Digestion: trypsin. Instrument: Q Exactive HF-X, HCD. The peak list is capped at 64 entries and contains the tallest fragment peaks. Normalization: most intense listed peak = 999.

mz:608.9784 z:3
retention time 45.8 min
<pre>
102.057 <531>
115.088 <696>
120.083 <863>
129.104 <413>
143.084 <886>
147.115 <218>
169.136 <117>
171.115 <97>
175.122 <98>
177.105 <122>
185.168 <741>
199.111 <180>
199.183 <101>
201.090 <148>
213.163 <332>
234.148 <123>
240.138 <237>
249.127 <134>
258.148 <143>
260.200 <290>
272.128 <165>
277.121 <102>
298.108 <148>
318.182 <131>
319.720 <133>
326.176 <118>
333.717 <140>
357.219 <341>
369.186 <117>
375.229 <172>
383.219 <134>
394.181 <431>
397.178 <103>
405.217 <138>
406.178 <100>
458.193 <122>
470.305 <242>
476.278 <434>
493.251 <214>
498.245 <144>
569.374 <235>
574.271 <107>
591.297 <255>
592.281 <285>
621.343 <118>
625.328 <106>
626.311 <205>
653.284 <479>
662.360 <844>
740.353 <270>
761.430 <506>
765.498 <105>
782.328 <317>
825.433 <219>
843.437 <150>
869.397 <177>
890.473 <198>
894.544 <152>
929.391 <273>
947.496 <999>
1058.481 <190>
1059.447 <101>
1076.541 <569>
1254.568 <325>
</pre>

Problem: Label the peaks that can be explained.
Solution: 102.06: E immonium; 120.08: F immonium; 171.12: a2; 175.12: y1; 199.11: b2; 383.22: y3; 498.25: y4; 592.28: y11-NH3++; 625.33: b6; 626.31: y6; 740.35: y7; 825.43: b8-H2O; 843.44: b8; 869.40: y8

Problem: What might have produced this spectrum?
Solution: TPEPTVFALENGADAHR (confidence 0.99)
Another precursor seems to contribute: VLEKVPVEFEC(cam)VC(cam)SK (3+, m/z 608.32): 147.12: y1; 213.16: b2; 234.15: y2; 394.18: y3; 470.31: b4; 493.25: y4; 569.37: b5; 653.28: y5; 765.50: b7; 782.33: y6; 894.54: b8; 1254.57: y10